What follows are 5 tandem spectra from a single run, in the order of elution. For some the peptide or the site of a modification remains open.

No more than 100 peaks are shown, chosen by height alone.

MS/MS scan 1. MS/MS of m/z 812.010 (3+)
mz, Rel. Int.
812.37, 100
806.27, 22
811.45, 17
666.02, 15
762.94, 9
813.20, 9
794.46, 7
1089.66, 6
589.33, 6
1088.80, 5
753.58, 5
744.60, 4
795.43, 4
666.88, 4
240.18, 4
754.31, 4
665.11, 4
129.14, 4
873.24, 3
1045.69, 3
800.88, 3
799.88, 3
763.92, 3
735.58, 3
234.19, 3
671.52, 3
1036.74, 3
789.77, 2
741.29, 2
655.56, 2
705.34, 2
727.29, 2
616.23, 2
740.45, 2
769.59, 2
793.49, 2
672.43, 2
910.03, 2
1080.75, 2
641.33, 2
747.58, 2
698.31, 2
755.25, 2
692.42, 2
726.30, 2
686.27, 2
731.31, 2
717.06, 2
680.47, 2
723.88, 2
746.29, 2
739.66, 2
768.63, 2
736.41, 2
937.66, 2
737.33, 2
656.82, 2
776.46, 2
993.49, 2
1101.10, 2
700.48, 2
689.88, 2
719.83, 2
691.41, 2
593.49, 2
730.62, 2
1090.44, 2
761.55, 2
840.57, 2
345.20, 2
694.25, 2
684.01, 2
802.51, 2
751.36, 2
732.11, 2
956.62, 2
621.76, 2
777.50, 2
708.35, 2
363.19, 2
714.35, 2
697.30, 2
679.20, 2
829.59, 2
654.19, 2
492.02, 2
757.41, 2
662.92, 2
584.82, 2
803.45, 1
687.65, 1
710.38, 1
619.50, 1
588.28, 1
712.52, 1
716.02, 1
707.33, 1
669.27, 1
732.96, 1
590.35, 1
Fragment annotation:
y2: 234.19
y3: 363.19
y5: 589.33
y6: 726.30
y7: 840.57
y11 2+: 621.76
y16 2+: 873.24
y19 2+: 1045.69
y20 2+: 1088.80
b7: 776.46
b20 2+: 1101.10
y1-H2O: 129.14
y6-H2O: 708.35
b2-H2O: 240.18
precursor-H2O 3+: 806.27
y5 isotope: 590.35
Interpretation: EKSSQESGEETGSQ[+0.9840]ENHPQ[+0.9840]ESK
Match confidence: 0.40
Also possible: EKSSQ[+0.9840]ESGEETGSQENHPQ[+0.9840]ESK (0.40); EKSSQESGEETGSQEN[+0.9840]HPQ[+0.9840]ESK (0.05); other (0.15)

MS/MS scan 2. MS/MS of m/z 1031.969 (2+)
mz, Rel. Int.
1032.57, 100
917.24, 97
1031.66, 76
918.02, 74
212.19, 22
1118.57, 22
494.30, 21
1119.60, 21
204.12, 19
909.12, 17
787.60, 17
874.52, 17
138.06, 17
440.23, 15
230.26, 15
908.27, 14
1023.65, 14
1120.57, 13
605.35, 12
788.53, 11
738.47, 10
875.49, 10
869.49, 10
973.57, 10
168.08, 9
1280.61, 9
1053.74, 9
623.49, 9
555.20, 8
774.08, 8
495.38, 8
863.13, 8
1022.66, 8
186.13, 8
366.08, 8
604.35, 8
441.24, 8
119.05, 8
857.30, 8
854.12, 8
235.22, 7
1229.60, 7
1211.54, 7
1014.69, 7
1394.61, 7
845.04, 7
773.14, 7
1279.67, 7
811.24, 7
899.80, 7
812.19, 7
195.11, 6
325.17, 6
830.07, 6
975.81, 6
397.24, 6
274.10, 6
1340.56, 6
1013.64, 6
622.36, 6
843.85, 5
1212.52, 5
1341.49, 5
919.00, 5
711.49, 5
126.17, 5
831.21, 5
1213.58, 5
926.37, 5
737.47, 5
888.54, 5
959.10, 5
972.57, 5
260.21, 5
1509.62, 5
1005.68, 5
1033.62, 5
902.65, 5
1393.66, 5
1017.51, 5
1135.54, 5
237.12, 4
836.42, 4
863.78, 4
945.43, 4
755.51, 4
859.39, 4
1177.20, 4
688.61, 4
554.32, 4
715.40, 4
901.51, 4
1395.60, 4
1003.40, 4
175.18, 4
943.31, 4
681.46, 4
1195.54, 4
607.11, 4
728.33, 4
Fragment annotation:
y2: 260.21
y3: 397.24
y4: 494.30
y5: 623.49
y6: 738.47
y8: 1022.66
y10: 1279.67
y11: 1394.61
y12: 1509.62
y12 2+: 755.51
y15 2+: 917.24
b2: 230.26
b5: 554.32
y5-H2O: 605.35
b2-H2O: 212.19
b8-H2O: 926.37
y4 isotope: 495.38
y11 isotope: 1395.60
Interpretation: TQPNLDN[+0.9840]C[+57.0215]PFHDQ[+0.9840]PHLK
Match confidence: 0.70
Also possible: other (0.30)

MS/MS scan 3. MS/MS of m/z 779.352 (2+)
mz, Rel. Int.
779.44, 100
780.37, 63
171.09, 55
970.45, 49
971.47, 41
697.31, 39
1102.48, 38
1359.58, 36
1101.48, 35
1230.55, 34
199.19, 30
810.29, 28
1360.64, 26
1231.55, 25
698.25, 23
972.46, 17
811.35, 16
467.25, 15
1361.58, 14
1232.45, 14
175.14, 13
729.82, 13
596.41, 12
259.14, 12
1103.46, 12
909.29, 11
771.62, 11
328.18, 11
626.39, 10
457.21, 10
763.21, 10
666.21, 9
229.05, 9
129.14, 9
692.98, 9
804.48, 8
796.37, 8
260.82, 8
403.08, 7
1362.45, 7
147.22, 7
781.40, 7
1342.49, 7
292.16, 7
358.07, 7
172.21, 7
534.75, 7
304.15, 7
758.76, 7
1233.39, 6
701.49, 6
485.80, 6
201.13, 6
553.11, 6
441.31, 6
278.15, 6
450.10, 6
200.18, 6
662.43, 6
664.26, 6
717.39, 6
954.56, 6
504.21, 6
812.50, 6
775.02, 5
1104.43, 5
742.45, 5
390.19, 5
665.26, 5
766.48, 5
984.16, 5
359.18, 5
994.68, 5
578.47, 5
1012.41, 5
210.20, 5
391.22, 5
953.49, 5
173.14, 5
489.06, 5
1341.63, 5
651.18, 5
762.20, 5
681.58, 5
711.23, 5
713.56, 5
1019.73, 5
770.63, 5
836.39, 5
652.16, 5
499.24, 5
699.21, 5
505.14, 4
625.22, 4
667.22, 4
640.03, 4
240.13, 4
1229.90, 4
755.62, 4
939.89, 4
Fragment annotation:
y1: 175.14
y2: 304.15
y3: 467.25
y4: 596.41
y5: 697.31
y6: 810.29
y7: 970.45
y7 2+: 485.80
y8: 1101.48
y9: 1230.55
y10: 1359.58
y11 2+: 729.82
b2: 199.19
b3: 328.18
b4: 457.21
a2: 171.09
precursor-H2O 2+: 770.63
y5 isotope: 698.25
y6 isotope: 811.35
y9 isotope: 1231.55
y10 isotope: 1360.64
Interpretation: VVEQ[+0.9840]MC[+57.0215]ITQ[+0.9840]YER
Match confidence: 0.99
Also possible: nothing close
Chemical formula: C65H104N16O24S2
Explained intensity: 40%

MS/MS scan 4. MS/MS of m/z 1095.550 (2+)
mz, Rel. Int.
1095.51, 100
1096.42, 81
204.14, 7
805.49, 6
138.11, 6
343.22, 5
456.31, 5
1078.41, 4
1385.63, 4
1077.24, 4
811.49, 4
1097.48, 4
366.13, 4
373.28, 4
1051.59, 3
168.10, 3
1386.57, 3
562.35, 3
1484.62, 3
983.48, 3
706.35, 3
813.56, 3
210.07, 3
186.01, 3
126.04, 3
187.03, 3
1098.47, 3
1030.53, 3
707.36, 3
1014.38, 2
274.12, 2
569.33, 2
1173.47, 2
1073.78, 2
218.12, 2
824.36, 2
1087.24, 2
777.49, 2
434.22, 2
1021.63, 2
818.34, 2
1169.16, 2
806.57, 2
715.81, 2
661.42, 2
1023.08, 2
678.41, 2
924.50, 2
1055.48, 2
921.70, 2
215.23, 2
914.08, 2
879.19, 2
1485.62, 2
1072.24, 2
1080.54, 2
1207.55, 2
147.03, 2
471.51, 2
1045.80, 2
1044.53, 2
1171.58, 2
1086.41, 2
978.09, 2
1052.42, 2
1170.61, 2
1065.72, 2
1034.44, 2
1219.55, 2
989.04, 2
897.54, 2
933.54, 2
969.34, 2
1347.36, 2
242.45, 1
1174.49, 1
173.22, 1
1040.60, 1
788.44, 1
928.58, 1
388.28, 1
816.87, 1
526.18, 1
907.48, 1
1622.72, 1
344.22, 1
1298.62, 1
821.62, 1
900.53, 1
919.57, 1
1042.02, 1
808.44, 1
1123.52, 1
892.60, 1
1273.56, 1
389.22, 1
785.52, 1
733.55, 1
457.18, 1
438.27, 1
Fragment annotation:
y1: 147.03
y2: 218.12
y4: 434.22
y5: 562.35
y9: 983.48
y10: 1098.47
y12: 1298.62
y13: 1385.63
y14: 1484.62
y15 2+: 811.49
y17 2+: 924.50
b2: 215.23
b3: 343.22
b4: 456.31
b5: 569.33
b6: 706.35
b7: 805.49
b8: 892.60
b9: 1021.63
b11: 1207.55
b14 2+: 733.55
y10-H2O: 1080.54
b4-H2O: 438.27
b7-NH3: 788.44
a6: 678.41
a7: 777.49
b4 isotope: 457.18
b7 isotope: 806.57
y13 isotope: 1386.57
y14 isotope: 1485.62
Interpretation: TLQIIHVSEADSGNYQCIAK
Match confidence: 0.99
Also possible: nothing close
Chemical formula: C94H152N26O32S
Explained intensity: 19%

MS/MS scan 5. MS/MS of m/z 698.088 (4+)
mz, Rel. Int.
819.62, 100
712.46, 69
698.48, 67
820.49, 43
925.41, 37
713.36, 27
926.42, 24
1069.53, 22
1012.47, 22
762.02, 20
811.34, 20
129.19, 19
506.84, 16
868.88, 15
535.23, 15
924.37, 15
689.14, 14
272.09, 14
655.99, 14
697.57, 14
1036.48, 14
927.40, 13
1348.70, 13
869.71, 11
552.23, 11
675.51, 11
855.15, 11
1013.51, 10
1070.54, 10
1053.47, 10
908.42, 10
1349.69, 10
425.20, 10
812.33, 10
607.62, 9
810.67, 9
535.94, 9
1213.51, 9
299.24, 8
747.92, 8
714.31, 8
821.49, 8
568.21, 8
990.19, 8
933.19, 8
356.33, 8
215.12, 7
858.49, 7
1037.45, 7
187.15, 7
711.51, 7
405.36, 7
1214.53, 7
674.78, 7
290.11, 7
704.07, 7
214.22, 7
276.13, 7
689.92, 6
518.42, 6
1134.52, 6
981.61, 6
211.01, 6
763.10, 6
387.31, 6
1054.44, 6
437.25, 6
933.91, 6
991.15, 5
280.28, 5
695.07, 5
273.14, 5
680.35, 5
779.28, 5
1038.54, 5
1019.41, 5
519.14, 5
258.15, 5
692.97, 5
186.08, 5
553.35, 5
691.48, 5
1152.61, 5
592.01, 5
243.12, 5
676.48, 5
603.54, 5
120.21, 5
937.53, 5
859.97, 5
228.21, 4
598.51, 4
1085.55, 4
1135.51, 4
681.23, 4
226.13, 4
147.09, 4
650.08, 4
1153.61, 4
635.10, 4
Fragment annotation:
y1: 147.09
y2: 276.13
y3: 405.36
y4: 552.23
y6: 811.34
y7: 925.41
y8: 1053.47
y9: 1152.61
b7 2+: 425.20
b10: 1213.51
b10 2+: 607.62
b11 2+: 655.99
b13 2+: 762.02
b14 2+: 819.62
b15 2+: 868.88
b16 2+: 933.19
b17 2+: 990.19
y1-H2O: 129.19
y2-H2O: 258.15
y4-NH3: 535.23
y7-NH3: 908.42
y9-H2O: 1134.52
b2-NH3: 272.09
b14-H2O 2+: 810.67
b12 2+ or y5: 712.46
F immonium: 120.21
y4 isotope: 553.35
y6 isotope: 812.33
y7 isotope: 926.42
y8 isotope: 1054.44
y9 isotope: 1153.61
b10 isotope: 1214.53
Interpretation: C[+57.0215]KPVN[+0.9840]TFVHEPLVDVQNVC[+57.0215]FQ[+0.9840]EK
Match confidence: 0.85
Also possible: other (0.15)
Chemical formula: C123H189N31O39S2
Explained intensity: 44%

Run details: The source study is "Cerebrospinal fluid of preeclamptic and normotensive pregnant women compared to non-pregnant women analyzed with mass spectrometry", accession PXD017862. The sample was taken from Homo sapiens. Recorded for this sample: material: cerebrospinal fluid. Enzyme used for proteolysis: trypsin. Instrument used: Orbitrap Fusion Lumos. Fragmentation used: HCD. Low-resolution MS/MS; allow 0.5 m/z on fragment masses.